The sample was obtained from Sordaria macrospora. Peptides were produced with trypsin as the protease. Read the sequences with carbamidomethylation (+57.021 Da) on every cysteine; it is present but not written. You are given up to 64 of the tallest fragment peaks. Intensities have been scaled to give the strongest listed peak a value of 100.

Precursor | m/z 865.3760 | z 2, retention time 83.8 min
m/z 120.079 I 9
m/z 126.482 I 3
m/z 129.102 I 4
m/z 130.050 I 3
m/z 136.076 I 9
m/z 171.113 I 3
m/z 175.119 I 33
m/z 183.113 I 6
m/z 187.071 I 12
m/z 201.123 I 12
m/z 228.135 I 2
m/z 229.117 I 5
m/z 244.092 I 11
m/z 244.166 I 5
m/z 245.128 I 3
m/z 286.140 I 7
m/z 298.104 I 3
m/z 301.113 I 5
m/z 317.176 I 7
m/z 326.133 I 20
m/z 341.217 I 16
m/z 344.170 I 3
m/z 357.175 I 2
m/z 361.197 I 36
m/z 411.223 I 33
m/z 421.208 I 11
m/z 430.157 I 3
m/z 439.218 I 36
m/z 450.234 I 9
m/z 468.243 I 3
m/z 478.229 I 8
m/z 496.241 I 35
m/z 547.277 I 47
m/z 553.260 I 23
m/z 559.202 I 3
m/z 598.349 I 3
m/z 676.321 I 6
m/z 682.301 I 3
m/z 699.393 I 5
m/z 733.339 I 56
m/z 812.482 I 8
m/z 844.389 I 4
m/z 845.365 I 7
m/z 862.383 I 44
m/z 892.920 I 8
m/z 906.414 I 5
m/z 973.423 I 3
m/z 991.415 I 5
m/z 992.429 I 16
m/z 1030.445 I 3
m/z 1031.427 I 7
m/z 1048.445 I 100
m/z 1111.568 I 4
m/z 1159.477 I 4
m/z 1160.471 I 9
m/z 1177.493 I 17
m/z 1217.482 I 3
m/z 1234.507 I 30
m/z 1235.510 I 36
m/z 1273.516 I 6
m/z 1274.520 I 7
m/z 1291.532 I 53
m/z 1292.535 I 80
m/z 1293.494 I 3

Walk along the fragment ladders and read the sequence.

With a charge of 2+, the precursor at m/z 865.3760 amounts to 1728.737 Da as a neutral molecule.

The y ladder begins at 19.018 (water plus a proton) and is read from the C-terminus:
y1 175.119: +156.101 = R
y2 361.197: +186.078 = W
y3 547.277: +186.080 = W
y4 676.321: +129.044 = E
y5 733.339: +57.018 = G
y6 862.383: +129.044 = E
y7 991.415: +129.032 = E
y8 1048.445: +57.030 = G
y9 1177.493: +129.048 = E
y10 1234.507: +57.014 = G
y11 1291.532: +57.025 = G
Final y -> MH+: 438.21 = residues not identified by this step

b series read N-terminus first; origin at a proton (1.007):
b? 326.133: +325.126 = residues not identified by this step
b? 439.218: +113.085 = L/I
b? 496.241: +57.023 = G
b? 553.260: +57.019 = G
b? 682.301: +129.041 = E

What the steps support is [gap 325.126]LGGEGEEGEWWR; they leave the rest open. I and L are not distinguished.

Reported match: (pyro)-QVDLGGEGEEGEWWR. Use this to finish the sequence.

The gap of 325.126 is (pyro)-QVD, calculated 325.127.
Peptide mass: 1728.738 Da (calculated).

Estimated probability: 99%
Labelled peaks: internal-LG = 171.11 | y1 = 175.12 | a2 = 183.11 | internal-GE = 187.07 | internal-DL-CO = 201.12 | internal-LGG = 228.14 | internal-DL = 229.12 | internal-GGE = 244.09 | internal-DLG = 286.14 | internal-GGEG = 301.11 | b3 = 326.13 | y2-NH3 = 344.17 | internal-LGGE = 357.18 | y2 = 361.20 | a4 = 411.22 | b4-H2O = 421.21 | b4 = 439.22 | a5 = 468.24 | b5-H2O = 478.23 | b5 = 496.24 | y3 = 547.28 | b6 = 553.26 | y4 = 676.32 | b7 = 682.30 | y5 = 733.34 | y6-NH3 = 845.37 | y6 = 862.38 | y7-H2O = 973.42 | y7 = 991.42 | y8-H2O = 1030.45 | y8-NH3 = 1031.43 | y8 = 1048.45 | y9-H2O = 1159.48 | y9-NH3 = 1160.47 | y9 = 1177.49 | y10-NH3 = 1217.48 | y10 = 1234.51 | y10+i = 1235.51 | y11-H2O = 1273.52 | y11-H2O+i = 1274.52 | y11 = 1291.53 | y11+i = 1292.54